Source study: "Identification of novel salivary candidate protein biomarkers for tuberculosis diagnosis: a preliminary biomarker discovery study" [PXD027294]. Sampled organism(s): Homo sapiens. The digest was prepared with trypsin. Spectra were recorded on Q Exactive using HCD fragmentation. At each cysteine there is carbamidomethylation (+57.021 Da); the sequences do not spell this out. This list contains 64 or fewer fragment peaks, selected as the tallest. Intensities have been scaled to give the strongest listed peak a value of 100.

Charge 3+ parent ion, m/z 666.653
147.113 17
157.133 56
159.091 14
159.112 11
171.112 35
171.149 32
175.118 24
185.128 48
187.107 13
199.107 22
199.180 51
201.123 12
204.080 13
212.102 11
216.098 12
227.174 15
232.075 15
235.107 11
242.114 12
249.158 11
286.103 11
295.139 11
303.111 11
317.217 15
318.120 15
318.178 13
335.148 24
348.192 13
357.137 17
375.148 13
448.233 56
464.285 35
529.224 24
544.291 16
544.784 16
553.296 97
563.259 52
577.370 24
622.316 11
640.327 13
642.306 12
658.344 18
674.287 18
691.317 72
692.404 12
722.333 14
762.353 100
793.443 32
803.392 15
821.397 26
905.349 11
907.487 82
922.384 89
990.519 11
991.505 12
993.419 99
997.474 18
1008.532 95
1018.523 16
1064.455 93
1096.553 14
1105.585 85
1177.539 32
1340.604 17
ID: ALVDSTAYLAACAQDLCR
Estimated confidence: 0.99
Lower-ranked matches: n/a
Calculated monoisotopic mass: 1996.9346 Da; Backbone bonds with an ion: 12 of 17; From protein: Mucin-5B (MUC5B, Q9HC84); Residues: 276-293; Species: Homo sapiens; Cleavage: one end was not made by the enzyme; Stretches of unproven order: A1-L2, V3-A7
Ions assigned: 157.133 a2 | 175.118 y1 | 185.128 b2 | 204.080 internal AC-CO | 232.075 internal AC | 235.107 internal AY | 303.111 internal AAC | 318.120 y2-NH3 | 335.148 y2 | 348.192 internal AYL | 375.148 internal DSTA | 448.233 y3 | 563.259 y4 | 640.327 b7-H2O | 658.344 b7 | 674.287 y5-NH3 | 691.317 y5 | 762.353 y6 | 803.392 b8-H2O | 821.397 b8 | 905.349 y7-NH3 | 922.384 y7 | 993.419 y8 | 1064.455 y9 | 1177.539 y10 | 1340.604 y11